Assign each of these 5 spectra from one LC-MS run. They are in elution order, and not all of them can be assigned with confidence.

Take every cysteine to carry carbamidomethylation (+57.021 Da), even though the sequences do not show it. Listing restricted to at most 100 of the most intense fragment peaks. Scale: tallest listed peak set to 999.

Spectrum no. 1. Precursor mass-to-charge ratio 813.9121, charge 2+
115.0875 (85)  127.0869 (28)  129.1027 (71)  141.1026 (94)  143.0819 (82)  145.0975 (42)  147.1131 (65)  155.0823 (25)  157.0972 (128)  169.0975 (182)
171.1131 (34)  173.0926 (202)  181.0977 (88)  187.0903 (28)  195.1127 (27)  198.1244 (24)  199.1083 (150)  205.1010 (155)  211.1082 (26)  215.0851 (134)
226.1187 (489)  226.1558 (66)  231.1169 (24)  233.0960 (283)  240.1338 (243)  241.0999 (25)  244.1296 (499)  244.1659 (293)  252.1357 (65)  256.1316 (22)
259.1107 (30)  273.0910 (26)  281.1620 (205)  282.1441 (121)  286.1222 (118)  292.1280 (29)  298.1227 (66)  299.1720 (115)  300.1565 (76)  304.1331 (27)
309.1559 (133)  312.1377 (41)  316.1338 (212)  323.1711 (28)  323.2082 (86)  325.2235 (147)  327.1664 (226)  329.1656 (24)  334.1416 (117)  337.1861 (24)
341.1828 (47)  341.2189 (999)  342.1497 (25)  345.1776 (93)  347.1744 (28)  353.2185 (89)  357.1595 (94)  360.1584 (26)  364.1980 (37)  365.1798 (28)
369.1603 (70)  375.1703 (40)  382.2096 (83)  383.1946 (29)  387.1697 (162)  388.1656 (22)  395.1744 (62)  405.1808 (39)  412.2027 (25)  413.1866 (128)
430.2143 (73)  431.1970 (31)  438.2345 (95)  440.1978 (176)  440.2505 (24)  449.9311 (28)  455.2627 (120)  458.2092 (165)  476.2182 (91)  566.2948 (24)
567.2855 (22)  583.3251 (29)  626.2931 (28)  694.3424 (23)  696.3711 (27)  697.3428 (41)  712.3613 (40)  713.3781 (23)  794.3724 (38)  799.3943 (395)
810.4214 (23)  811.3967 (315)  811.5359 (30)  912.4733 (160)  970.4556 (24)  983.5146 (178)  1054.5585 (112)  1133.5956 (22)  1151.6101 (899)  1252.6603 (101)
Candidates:
1. AATMTPAAISQ(+0.98)QNPPK, 85%
2. AATMTPAAISQQ(+0.98)NPPK, 15%
The site of the modification is ambiguous.
Mods: deamidation on Q11
Precursor mass error: +0.8 ppm
Fragment annotation, taking the likeliest candidate:
mz,ion
115.0875,a2
129.1027,y1-H2O
141.1026,internal-PA-CO
143.0819,b2
145.0975,internal-AT-CO
147.1131,y1
155.0823,internal-AT-H2O
169.0975,internal-PA
171.1131,internal-TP-CO
173.0926,internal-AT
181.0977,internal-TP-H2O
195.1127,internal-PP
199.1083,internal-TP
205.1010,internal-TM-CO
215.0851,internal-TM-H2O
226.1187,b3-H2O
226.1558,y2-H2O
233.0960,internal-TM
240.1338,internal-PAA
244.1296,b3
244.1659,y2
286.1222,internal-ATM-H2O
304.1331,internal-ATM
309.1559,internal-NPP
316.1338,internal-TMT-H2O
323.2082,y3-H2O
334.1416,internal-TMT
341.1828,internal-TPAA
341.2189,y3
347.1744,a4
353.2185,internal-PAAI
357.1595,b4-H2O
375.1703,b4
405.1808,internal-ATMT
431.1970,internal-TMTP
438.2345,y4-NH3
440.2505,internal-PAAIS
455.2627,y4
458.2092,b5-H2O
476.2182,b5
566.2948,y5-NH3
583.3251,y5
626.2931,b7-H2O
697.3428,b8-H2O
712.3613,y6
799.3943,y7
810.4214,b9-H2O
912.4733,y8
983.5146,y9
1054.5585,y10
1133.5956,y11-H2O
1151.6101,y11
1252.6603,y12

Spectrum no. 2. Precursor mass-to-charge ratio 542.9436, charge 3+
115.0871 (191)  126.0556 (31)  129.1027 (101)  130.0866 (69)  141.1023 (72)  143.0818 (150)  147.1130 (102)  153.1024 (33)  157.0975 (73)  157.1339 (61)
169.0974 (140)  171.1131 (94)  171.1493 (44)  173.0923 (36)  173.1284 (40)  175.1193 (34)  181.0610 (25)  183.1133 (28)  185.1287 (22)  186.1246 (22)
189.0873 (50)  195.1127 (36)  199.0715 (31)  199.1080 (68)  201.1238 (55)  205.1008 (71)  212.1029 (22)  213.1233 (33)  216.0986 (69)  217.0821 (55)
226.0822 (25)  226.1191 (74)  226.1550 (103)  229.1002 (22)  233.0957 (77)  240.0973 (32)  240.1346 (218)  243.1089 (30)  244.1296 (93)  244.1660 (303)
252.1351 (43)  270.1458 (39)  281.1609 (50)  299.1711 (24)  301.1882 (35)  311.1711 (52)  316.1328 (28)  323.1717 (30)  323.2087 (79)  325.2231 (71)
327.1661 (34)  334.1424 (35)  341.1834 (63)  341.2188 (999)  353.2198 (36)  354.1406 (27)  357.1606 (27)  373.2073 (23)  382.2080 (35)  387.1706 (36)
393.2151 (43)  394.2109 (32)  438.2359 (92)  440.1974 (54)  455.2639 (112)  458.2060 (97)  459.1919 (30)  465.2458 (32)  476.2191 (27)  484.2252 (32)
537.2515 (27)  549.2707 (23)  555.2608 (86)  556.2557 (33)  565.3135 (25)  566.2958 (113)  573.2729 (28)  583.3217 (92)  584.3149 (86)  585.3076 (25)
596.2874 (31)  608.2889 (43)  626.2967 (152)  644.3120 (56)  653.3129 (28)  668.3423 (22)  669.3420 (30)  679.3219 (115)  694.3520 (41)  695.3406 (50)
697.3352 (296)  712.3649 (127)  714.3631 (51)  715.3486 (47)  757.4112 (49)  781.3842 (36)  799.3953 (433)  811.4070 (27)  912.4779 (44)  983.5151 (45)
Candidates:
1. AATMTPAAISQ(+0.98)QNPPK, 90%
2. AATMTPAAISQQ(+0.98)NPPK, 5%
The site of the modification is ambiguous.
Mods: deamidation on Q11
Precursor mass error: +0.4 ppm
Fragment annotation, taking the likeliest candidate:
mz,ion
115.0871,a2
129.1027,y1-H2O
130.0866,y1-NH3
141.1023,internal-PA-CO
143.0818,b2
147.1130,y1
157.1339,internal-AI-CO
169.0974,internal-PA
171.1131,y3²⁺
173.0923,internal-AT
173.1284,internal-IS-CO
183.1133,internal-IS-H2O
185.1287,internal-AI
189.0873,internal-SQ(+0.98)-CO
195.1127,internal-PP
199.0715,internal-SQ(+0.98)-H2O
199.1080,internal-TP
201.1238,internal-IS
205.1008,internal-TM-CO
212.1029,internal-NP
217.0821,internal-SQ(+0.98)
226.1191,b3-H2O
226.1550,y2-H2O
233.0957,internal-TM
240.1346,internal-PAA
243.1089,internal-QN
244.1296,b3
244.1660,y2
252.1351,internal-TPA-H2O
270.1458,internal-TPA
316.1328,internal-TMT-H2O
323.2087,y3-H2O
334.1424,internal-TMT
341.1834,internal-TPAA
341.2188,y3
353.2198,internal-PAAI
357.1606,b4-H2O
438.2359,y4-NH3
455.2639,y4
458.2060,b5-H2O
476.2191,b5
555.2608,b6-H2O
566.2958,y5-NH3
573.2729,b6
583.3217,y5
626.2967,b7-H2O
644.3120,b7
695.3406,y6-NH3
697.3352,b8-H2O
712.3649,y6
715.3486,b8
781.3842,y7-H2O
799.3953,y7
912.4779,y8
983.5151,y9

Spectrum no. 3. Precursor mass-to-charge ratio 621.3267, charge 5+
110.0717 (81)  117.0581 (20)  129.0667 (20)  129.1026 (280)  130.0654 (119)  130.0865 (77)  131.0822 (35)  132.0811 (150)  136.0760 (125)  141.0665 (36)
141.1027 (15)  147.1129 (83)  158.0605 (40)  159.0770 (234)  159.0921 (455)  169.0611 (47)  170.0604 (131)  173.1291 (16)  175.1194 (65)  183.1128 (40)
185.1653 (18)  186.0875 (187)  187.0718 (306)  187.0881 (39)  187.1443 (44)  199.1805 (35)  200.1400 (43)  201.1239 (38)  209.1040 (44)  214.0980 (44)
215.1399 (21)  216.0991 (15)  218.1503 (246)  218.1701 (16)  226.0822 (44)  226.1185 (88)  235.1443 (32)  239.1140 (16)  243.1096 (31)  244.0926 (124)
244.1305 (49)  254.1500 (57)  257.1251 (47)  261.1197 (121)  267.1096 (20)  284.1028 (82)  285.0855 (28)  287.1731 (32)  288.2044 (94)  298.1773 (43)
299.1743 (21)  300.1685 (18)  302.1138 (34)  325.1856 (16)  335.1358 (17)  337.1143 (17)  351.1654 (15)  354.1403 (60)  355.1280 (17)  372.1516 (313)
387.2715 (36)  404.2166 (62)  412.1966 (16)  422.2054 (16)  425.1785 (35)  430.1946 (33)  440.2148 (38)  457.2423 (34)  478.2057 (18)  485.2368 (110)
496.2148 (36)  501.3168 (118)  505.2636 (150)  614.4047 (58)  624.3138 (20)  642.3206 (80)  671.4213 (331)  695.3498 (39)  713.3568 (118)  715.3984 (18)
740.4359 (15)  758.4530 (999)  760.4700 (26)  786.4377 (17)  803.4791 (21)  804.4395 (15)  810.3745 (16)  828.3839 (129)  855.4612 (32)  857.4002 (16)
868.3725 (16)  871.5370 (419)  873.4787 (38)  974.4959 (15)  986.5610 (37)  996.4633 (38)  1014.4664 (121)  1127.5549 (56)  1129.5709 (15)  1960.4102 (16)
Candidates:
1. WNKKGNYVLSAGVDKTTIIWDAHTGEAK, 90%
Mods: none
Precursor mass error: +1.2 ppm
Fragment annotation:
mz,ion
110.0717,imm(H)
129.1026,y1-H2O
130.0865,y1-NH3
136.0760,imm(Y)
147.1129,y1
159.0921,imm(W)
200.1400,y2-H2O
201.1239,y2-NH3
216.0991,internal-SAG
218.1503,y2
244.1305,y5-H2O²⁺
284.1028,b2-NH3
300.1685,internal-KGN
335.1358,internal-GNY
404.2166,y4
412.1966,b3-NH3
425.1785,internal-DAHT
505.2636,y5
624.3138,y6-H2O
642.3206,y6
695.3498,y7-H2O
713.3568,y7
810.3745,y8-H2O
828.3839,y8
996.4633,y9-H2O
1014.4664,y9
1127.5549,y10

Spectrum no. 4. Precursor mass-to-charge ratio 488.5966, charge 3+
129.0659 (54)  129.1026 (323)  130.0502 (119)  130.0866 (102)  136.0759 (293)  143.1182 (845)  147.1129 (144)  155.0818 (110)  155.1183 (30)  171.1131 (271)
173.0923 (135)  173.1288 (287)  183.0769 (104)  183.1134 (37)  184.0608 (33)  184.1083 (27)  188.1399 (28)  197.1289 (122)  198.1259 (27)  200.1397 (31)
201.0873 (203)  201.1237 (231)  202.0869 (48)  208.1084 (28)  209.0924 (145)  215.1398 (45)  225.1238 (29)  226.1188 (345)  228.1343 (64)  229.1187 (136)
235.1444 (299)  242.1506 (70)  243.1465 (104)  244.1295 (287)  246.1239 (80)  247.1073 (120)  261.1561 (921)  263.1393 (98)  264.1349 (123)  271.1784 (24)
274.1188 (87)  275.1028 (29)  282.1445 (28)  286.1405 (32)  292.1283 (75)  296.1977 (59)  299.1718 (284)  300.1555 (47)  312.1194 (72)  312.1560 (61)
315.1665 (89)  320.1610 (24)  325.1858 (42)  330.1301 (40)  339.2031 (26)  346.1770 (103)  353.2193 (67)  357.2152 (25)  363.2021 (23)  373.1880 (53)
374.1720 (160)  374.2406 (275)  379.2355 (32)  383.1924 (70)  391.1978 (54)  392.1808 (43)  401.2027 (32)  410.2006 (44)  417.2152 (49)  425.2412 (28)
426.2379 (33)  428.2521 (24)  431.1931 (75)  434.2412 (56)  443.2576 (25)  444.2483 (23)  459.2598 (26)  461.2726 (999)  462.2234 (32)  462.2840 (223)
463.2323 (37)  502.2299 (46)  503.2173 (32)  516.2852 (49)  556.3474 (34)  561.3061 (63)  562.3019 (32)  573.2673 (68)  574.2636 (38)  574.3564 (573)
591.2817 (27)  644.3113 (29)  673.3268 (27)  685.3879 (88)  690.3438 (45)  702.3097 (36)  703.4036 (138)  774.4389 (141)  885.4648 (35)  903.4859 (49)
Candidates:
1. GLQYVEAEISINK, 99%
Mods: none
Precursor mass error: +0.8 ppm
Fragment annotation:
mz,ion
129.1026,y1-H2O
130.0866,y1-NH3
136.0759,imm(Y)
143.1182,a2
147.1129,y1
171.1131,b2
173.0923,internal-EA-CO
173.1288,internal-IS-CO
183.0769,internal-EA-H2O
183.1134,internal-IS-H2O
200.1397,internal-IN-CO
201.0873,internal-EA
201.1237,internal-IS
228.1343,internal-IN
229.1187,internal-VE
235.1444,internal-YV-CO
242.1506,internal-LQ
243.1465,y2-H2O
244.1295,y2-NH3
261.1561,y2
263.1393,internal-YV
264.1349,internal-QY-CO
271.1784,a3
282.1445,b3-NH3
292.1283,internal-QY
299.1718,b3
300.1555,internal-VEA
312.1194,internal-EAE-H2O
315.1665,internal-SIN
330.1301,internal-EAE
357.2152,y3-NH3
374.1720,internal-YVE-H2O
374.2406,y3
391.1978,internal-QYV
392.1808,internal-YVE
401.2027,internal-AEIS
428.2521,internal-ISIN
443.2576,y4-H2O
444.2483,y4-NH3
461.2726,y4
556.3474,y5-H2O
561.3061,b5
574.3564,y5
673.3268,b6-NH3
685.3879,y6-H2O
690.3438,b6
703.4036,y6
774.4389,y7
885.4648,y8-H2O
903.4859,y8

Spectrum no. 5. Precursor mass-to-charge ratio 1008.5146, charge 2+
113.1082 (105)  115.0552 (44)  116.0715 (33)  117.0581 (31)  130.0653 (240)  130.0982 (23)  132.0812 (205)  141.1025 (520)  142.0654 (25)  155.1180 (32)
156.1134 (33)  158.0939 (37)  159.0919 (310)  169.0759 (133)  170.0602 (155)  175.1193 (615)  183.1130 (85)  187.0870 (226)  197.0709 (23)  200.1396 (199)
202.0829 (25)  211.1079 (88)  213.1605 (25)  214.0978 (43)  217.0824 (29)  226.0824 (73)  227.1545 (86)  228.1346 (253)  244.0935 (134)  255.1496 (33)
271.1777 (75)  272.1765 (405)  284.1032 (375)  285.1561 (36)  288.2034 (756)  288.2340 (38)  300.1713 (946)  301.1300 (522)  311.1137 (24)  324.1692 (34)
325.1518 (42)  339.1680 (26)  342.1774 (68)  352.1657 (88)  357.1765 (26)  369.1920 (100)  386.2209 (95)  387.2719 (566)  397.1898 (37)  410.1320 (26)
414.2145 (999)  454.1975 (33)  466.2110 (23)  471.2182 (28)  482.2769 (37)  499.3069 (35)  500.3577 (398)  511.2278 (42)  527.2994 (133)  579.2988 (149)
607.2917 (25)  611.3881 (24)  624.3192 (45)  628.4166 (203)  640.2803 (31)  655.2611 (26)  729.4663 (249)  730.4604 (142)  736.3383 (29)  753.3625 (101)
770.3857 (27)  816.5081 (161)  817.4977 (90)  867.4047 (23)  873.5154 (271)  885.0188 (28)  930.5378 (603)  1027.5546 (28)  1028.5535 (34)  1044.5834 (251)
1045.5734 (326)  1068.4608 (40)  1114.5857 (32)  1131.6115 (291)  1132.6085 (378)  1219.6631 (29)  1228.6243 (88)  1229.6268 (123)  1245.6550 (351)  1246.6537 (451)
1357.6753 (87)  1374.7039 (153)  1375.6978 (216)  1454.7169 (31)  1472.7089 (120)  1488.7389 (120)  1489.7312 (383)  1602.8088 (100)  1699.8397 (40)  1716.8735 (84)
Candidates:
1. IWNLNENSN(+0.98)GGSTQLVLR, 55%
2. IWNLNEN(+0.98)SNGGSTQLVLR, 40%
The site of the modification is ambiguous.
Fragment annotation, taking the likeliest candidate:
mz,ion
158.0939,y1-NH3
159.0919,imm(W)
175.1193,y1
200.1396,internal-NL-CO
202.0829,internal-NS
213.1605,internal-LV
226.0824,internal-NE-H2O
228.1346,internal-NL
244.0935,internal-NE
271.1777,y2-NH3
272.1765,a2
288.2034,y2
300.1713,b2
301.1300,internal-WN
339.1680,internal-LNE-H2O
342.1774,internal-NLN
357.1765,internal-LNE
386.2209,a3
387.2719,y3
397.1898,b3-NH3
414.2145,b3
471.2182,internal-NLNE
499.3069,a4
500.3577,y4
527.2994,b4
611.3881,y5-NH3
624.3192,b5-NH3
628.4166,y5
729.4663,y6
753.3625,b6-NH3
770.3857,b6
816.5081,y7
867.4047,b7-NH3
873.5154,y8
930.5378,y9
1027.5546,y10-H2O
1028.5535,y10-NH3
1045.5734,y10
1114.5857,y11-H2O
1132.6085,y11
1228.6243,y12-H2O
1229.6268,y12-NH3
1246.6537,y12
1357.6753,y13-H2O
1375.6978,y13
1472.7089,y14-NH3
1489.7312,y14
1602.8088,y15
1699.8397,y16-NH3
1716.8735,y16

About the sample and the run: Material from Homo sapiens was analysed. Digestion of the proteins employed trypsin. The peptide ions were fragmented by HCD.